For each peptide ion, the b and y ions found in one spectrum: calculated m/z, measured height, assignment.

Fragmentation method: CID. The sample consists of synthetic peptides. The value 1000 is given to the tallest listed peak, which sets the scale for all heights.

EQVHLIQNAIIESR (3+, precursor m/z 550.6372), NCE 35
(175.119,3) "y1"
(196.100,1) "y3++"
(252.642,30) "y4++"
(258.108,8) "b2"
(262.151,66) "y2"
(304.164,2) "b5++"
(309.184,53) "y5++"
(344.703,8) "y6++"
(357.177,2) "b3"
(360.706,10) "b6++"
(391.194,196) "y3"
(401.725,20) "y7++"
(424.735,41) "b7++"
(465.754,48) "y8++"
(481.756,87) "b8++"
(504.278,1000) "y4"
(517.275,597) "b9++"
(522.296,32) "y9++"
(573.817,438) "b10++"
(578.838,1) "y10++"
(607.320,10) "b5"
(617.362,587) "y5"
(630.359,103) "b11++"
(647.367,8) "y11++"
(688.399,57) "y6"
(694.880,50) "b12++"
(696.902,15) "y12++"
(720.404,26) "b6"
(738.396,15) "b13++"
(760.931,4) "y13++"
(802.442,63) "y7"
(848.462,30) "b7"
(930.500,5) "y8"
(962.505,6) "b8"
(1033.542,58) "b9"
(1146.627,13) "b10"
(1259.711,1) "b11"

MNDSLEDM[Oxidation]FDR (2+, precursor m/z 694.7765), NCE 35
(246.091,75) "b2"
(290.146,65) "y2"
(350.142,5) "y5++"
(361.118,159) "b3"
(437.214,139) "y3"
(448.150,85) "b4"
(471.205,28) "y7++"
(561.234,157) "b5"
(572.235,36) "y9++"
(584.250,260) "y4"
(629.256,174) "y10++"
(699.277,40) "y5"
(805.303,110) "b7"
(828.319,1000) "y6"
(941.403,451) "y7"
(952.339,51) "b8"
(1028.435,399) "y8"
(1099.407,63) "b9"
(1143.462,477) "y9"
(1214.434,149) "b10"
(1257.505,88) "y10"

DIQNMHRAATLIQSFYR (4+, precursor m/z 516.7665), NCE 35
(175.119,30) "y1"
(229.118,15) "b2"
(243.129,36) "y3++"
(286.645,61) "y4++"
(299.145,4) "b7+++"
(338.182,112) "y2"
(346.503,10) "b9+++"
(350.674,269) "y5++"
(357.177,14) "b3"
(370.163,8) "b6++"
(380.186,8) "b10+++"
(407.216,29) "y6++"
(417.880,28) "b11+++"
(442.582,28) "y11+++"
(448.214,12) "b7++"
(455.575,405) "b12+++"
(463.758,19) "y7++"
(471.220,18) "b4"
(483.732,46) "b8++"
(485.251,214) "y3"
(488.269,77) "y12+++"
(498.261,1000) "b13+++"
(519.251,1) "b9++"
(527.272,68) "b14+++"
(569.963,118) "y14+++"
(572.283,626) "y4"
(576.295,22) "b15+++"
(585.319,9) "y10++"
(602.260,35) "b5"
(612.649,56) "y15+++"
(626.317,752) "b11++"
(630.649,19) "b16+++"
(650.344,19) "y16+++"
(682.859,798) "b12++"
(700.341,200) "y5"
(731.899,4) "y12++"
(739.319,9) "b6"
(746.888,198) "b13++"
(790.404,39) "b14++"
(797.420,1) "y13++"
(813.425,3) "y6"
(863.938,10) "b15++"
(895.420,2) "b7"
(918.470,1) "y15++"
(945.470,3) "b16++"
(966.457,1) "b8"
(975.012,1) "y16++"
(1325.732,1) "y11"

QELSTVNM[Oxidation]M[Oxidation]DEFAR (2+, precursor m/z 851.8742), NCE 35
(246.156,12) "y2"
(258.108,17) "b2"
(371.193,69) "b3"
(393.224,89) "y3"
(458.225,19) "b4"
(466.186,2) "y7++"
(522.267,90) "y4"
(523.208,61) "y8++"
(559.272,5) "b5"
(572.742,19) "y9++"
(623.266,320) "y10++"
(637.294,78) "y5"
(658.341,73) "b6"
(666.782,146) "y11++"
(723.324,180) "y12++"
(772.384,15) "b7"
(784.329,102) "y6"
(787.845,23) "y13++"
(919.419,6) "b8"
(931.365,167) "y7"
(1045.408,1000) "y8"
(1066.454,7) "b9"
(1144.476,187) "y9"
(1181.481,47) "b10"
(1245.524,193) "y10"
(1310.524,27) "b11"
(1332.556,155) "y11"
(1445.640,65) "y12"
(1457.592,16) "b12"
(1528.629,24) "b13"

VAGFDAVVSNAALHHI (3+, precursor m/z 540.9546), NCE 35
(171.113,45) "b2"
(203.614,1) "y3++"
(228.134,7) "b3"
(260.156,1) "y4++"
(269.161,3) "y2"
(295.674,1) "y5++"
(331.193,1) "y6++"
(375.203,5) "b4"
(388.214,3) "y7++"
(406.220,6) "y3"
(431.730,4) "y8++"
(481.264,9) "y9++"
(490.230,7) "b5"
(519.304,13) "y4"
(530.799,7) "y10++"
(561.267,3) "b6"
(566.317,19) "y11++"
(590.341,8) "y5"
(623.831,48) "y12++"
(660.335,13) "b7"
(661.378,6) "y6"
(676.852,3) "b14++"
(697.365,29) "y13++"
(725.875,1000) "y14++"
(745.381,9) "b15++"
(759.404,1) "b8"
(761.394,267) "y15++"
(775.421,4) "y7"
(846.436,1) "b9"
(862.453,8) "y8"
(960.479,1) "b10"
(961.521,6) "y9"
(1031.516,1) "b11"
(1060.590,1) "y10"
(1102.553,1) "b12"
(1131.627,1) "y11"
(1215.637,1) "b13"
(1246.654,1) "y12"
(1352.696,1) "b14"

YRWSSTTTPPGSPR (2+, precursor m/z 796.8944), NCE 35
(272.172,78) "y2"
(320.172,173) "b2"
(356.193,19) "y7++"
(359.204,20) "y3"
(416.225,37) "y4"
(457.241,1) "y9++"
(492.233,15) "b8++"
(500.757,14) "y10++"
(506.251,22) "b3"
(513.278,104) "y5"
(544.273,20) "y11++"
(589.285,8) "b10++"
(593.283,282) "b4"
(610.331,1000) "y6"
(637.312,23) "y12++"
(661.312,35) "b12++"
(680.315,44) "b5"
(711.378,241) "y7"
(715.363,93) "y13++"
(781.363,67) "b6"
(812.426,161) "y8"
(882.410,51) "b7"
(913.474,201) "y9"
(983.458,554) "b8"
(1000.506,205) "y10"
(1080.511,21) "b9"
(1087.538,338) "y11"
(1177.564,15) "b10"
(1234.585,65) "b11"
(1273.617,687) "y12"
(1321.617,220) "b12"
(1418.670,70) "b13"

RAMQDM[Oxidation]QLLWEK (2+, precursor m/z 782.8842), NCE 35
(276.155,97) "y2"
(359.186,26) "b3"
(375.157,9) "b6++"
(439.186,29) "b7++"
(462.235,597) "y3"
(482.252,19) "y7++"
(487.245,130) "b4"
(495.728,102) "b8++"
(552.270,85) "b9++"
(575.319,228) "y4"
(602.271,879) "b5"
(645.310,147) "b10++"
(669.315,41) "y10++"
(688.403,64) "y5"
(704.834,17) "y11++"
(709.831,260) "b11++"
(749.307,122) "b6"
(816.461,38) "y6"
(877.365,161) "b7"
(963.497,497) "y7"
(990.450,390) "b8"
(1078.524,44) "y8"
(1103.534,1000) "b9"
(1206.582,4) "y9"
(1289.613,366) "b10"
(1337.623,20) "y10"
(1408.660,25) "y11"
(1418.656,264) "b11"

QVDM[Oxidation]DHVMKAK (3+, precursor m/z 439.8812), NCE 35
(147.113,14) "y1"
(218.150,17) "y2"
(228.134,27) "b2"
(239.146,9) "y4++"
(288.681,36) "y5++"
(343.161,27) "b3"
(346.245,18) "y3"
(357.210,200) "y6++"
(371.645,16) "b6++"
(414.723,234) "y7++"
(421.179,25) "b7++"
(477.285,134) "y4"
(486.699,3) "b8++"
(488.241,300) "y8++"
(490.197,8) "b4"
(545.755,1000) "y9++"
(550.747,26) "b9++"
(576.354,85) "y5"
(586.265,445) "b10++"
(595.289,109) "y10++"
(605.224,12) "b5"
(713.413,8) "y6"
(742.282,3) "b6"
(828.440,1) "y7"
(841.351,3) "b7"
(972.391,1) "b8"

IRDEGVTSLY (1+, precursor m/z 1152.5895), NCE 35
(382.197,5) "y3"
(385.219,450) "b3"
(483.245,16) "y4"
(514.262,1000) "b4"
(571.283,103) "b5"
(582.313,23) "y5"
(639.335,17) "y6"
(670.352,144) "b6"
(768.377,15) "y7"
(771.400,124) "b7"
(858.432,271) "b8"
(883.404,24) "y8"
(971.516,824) "b9"
(1039.505,131) "y9"

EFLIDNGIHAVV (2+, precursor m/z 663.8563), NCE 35
(217.155,15) "y2"
(277.118,113) "b2"
(288.192,8) "y3"
(298.182,3) "y6++"
(355.203,5) "y7++"
(390.202,146) "b3"
(412.717,1) "y8++"
(425.251,116) "y4"
(469.259,24) "y9++"
(503.286,99) "b4"
(520.264,20) "b9++"
(525.801,80) "y10++"
(538.335,64) "y5"
(555.783,393) "b10++"
(595.356,84) "y6"
(599.335,19) "y11++"
(605.317,1000) "b11++"
(618.313,64) "b5"
(709.399,146) "y7"
(732.356,28) "b6"
(789.378,20) "b7"
(824.426,631) "y8"
(902.462,54) "b8"
(937.510,339) "y9"
(1039.521,21) "b9"
(1050.594,151) "y10"
(1110.558,108) "b10"
(1197.663,2) "y11"
(1209.626,47) "b11"

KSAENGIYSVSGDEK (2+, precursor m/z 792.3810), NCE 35
(276.155,293) "y2"
(287.171,47) "b3"
(361.172,23) "y7++"
(391.182,90) "y3"
(416.214,144) "b4"
(432.217,35) "b8++"
(448.204,83) "y4"
(499.245,95) "y9++"
(525.267,129) "b10++"
(530.257,95) "b5"
(535.236,583) "y5"
(568.783,130) "b11++"
(584.778,35) "y11++"
(587.278,26) "b6"
(597.293,58) "b12++"
(634.304,186) "y6"
(649.299,71) "y12++"
(700.362,199) "b7"
(719.328,83) "b14++"
(721.336,608) "y7"
(728.334,567) "y14++"
(863.426,241) "b8"
(884.400,1000) "y8"
(950.458,70) "b9"
(997.484,108) "y9"
(1049.526,861) "b10"
(1054.505,583) "y10"
(1136.558,143) "b11"
(1168.548,434) "y11"
(1193.580,93) "b12"
(1297.591,74) "y12"
(1308.607,838) "b13"
(1368.628,177) "y13"
(1437.649,204) "b14"
(1455.660,420) "y14"